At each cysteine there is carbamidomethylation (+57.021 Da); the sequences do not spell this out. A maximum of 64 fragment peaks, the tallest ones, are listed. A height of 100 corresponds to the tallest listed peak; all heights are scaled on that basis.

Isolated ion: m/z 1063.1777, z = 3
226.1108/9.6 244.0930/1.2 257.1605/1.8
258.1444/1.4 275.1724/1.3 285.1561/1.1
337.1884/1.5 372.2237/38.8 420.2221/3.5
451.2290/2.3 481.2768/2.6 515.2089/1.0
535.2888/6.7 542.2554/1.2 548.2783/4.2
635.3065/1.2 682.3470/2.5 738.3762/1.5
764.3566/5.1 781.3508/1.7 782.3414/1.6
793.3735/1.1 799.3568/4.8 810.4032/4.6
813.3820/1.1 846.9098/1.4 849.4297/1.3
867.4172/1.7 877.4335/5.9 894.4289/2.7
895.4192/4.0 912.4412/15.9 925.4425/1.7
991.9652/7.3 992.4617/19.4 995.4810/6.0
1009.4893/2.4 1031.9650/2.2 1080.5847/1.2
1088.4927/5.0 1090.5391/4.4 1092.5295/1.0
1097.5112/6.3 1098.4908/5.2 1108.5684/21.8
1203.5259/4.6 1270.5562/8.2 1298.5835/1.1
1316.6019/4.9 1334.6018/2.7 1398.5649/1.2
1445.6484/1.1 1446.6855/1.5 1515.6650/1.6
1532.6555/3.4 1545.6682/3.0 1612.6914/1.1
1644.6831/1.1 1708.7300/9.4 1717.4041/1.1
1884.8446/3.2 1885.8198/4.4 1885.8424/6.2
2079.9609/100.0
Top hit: GAGVAADQEIPVPPPQQSELDYDQFYPQK (confidence 0.99)
Molecular formula: C143H211N35O48; Precursor error: -1.0 ppm; Share of listed intensity explained: 75%; Backbone bonds with an ion: 18 of 28; Source protein: Enhancer of polycomb-like protein (SMACR_02675, A0A8S9A6V7); Location: 59-87; Protein's organism: Sordaria macrospora; Precursor neutral mass: 3186.511 Da
What each peak is:
275.1724,y2
372.2237,y3
535.2888,y4
682.3470,y5
810.4032,y6
925.4425,y7
1088.4927,y8
1203.5259,y9
1316.6019,y10
1445.6484,y11
1885.8424,y15
991.9652,y16++
2079.9609,y17
285.1561,b4
542.2554,b7
799.3568,b9
912.4412,b10
1009.4893,b11
1108.5684,b12
257.1605,y2-H2O
258.1444,y2-NH3
793.3735,y6-NH3
1298.5835,y10-H2O
1515.6650,y12-NH3
1031.9650,y17-NH3++
781.3508,b9-H2O
782.3414,b9-NH3
894.4289,b10-H2O
895.4192,b10-NH3
992.4617,b11-NH3
1090.5391,b12-H2O
244.0930,DQ internal
420.2221,PPPQ internal
451.2290,PPQQ internal
548.2783,PPPQQ internal

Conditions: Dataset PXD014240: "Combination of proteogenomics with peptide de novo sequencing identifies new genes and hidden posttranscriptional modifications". The sample under study is from Sordaria macrospora. Sample conditions: strain: R19027 (wild type); genotype: wild type; genome: PRJNA391581; material: mycelium; time: 7 days; medium: BMM liquid medium; method: trypsin digestion, pH 8. Proteins were subjected to digestion with trypsin.